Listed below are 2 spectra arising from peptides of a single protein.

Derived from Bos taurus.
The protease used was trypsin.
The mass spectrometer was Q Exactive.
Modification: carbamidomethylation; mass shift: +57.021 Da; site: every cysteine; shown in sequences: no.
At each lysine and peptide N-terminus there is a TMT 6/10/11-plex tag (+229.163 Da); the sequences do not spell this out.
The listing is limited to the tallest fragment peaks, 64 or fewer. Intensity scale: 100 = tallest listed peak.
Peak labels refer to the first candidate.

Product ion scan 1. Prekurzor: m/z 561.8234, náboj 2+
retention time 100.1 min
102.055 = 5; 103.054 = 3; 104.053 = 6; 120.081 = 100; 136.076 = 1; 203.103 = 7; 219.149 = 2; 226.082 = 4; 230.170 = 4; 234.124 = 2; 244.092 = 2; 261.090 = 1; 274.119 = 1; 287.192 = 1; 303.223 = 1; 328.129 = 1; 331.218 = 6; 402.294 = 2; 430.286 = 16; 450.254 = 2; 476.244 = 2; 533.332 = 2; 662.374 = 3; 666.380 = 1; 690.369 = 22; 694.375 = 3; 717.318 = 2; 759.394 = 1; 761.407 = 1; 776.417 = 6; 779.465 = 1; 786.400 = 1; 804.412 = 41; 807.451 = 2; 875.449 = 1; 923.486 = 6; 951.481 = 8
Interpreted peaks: 203.10 y2, 287.19 b1, 450.25 b2, 694.38 b4, 666.38 a4, 120.08 Imm-F, 136.08 Imm-Y, 230.17 whole tag
What it could be:
1. GYPFILPS	almost certain

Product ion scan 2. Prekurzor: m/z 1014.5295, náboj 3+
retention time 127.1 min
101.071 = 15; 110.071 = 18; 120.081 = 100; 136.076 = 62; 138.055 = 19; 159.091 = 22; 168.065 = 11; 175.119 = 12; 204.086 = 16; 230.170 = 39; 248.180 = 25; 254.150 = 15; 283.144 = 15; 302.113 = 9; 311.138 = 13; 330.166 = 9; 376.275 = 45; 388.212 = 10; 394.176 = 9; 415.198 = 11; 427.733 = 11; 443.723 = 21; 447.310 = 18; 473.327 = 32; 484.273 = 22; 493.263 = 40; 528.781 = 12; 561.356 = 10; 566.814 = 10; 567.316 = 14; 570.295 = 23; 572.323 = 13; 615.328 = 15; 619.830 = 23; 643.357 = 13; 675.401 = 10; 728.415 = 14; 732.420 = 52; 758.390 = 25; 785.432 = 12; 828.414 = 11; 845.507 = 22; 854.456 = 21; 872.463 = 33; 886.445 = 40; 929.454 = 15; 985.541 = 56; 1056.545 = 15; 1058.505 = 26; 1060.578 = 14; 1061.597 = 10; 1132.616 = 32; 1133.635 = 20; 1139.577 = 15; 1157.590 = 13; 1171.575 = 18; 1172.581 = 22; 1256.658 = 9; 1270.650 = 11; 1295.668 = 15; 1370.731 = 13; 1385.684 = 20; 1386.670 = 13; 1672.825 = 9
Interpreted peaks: 175.12 y1, 828.41 y7, 929.45 y8, 1058.51 y9, 1171.58 y10, 1270.65 y11, 1385.68 y12, 1157.59 y20++, 615.33 b4, 728.42 b5, 785.43 b6, 872.46 b7, 985.54 b8, 1132.62 b9, 1295.67 b10, 854.46 b7-H2O, 330.17 internal-TLD, 101.07 Imm-Q, 110.07 Imm-H, 120.08 Imm-F, 136.08 Imm-Y, 230.17 whole tag, 1172.58 y10 isotope
What it could be:
1. QEAGLGSLFYFTLDVLETGCHVLSR	almost certain

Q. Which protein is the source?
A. Fetuin-B (FETUB, Q58D62).

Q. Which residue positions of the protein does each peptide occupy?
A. QEAGLGSLFYFTLDVLETGCHVLSR (75-99), GYPFILPS (380-387).

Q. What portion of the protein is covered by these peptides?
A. Covered residues: 33/387 (9%).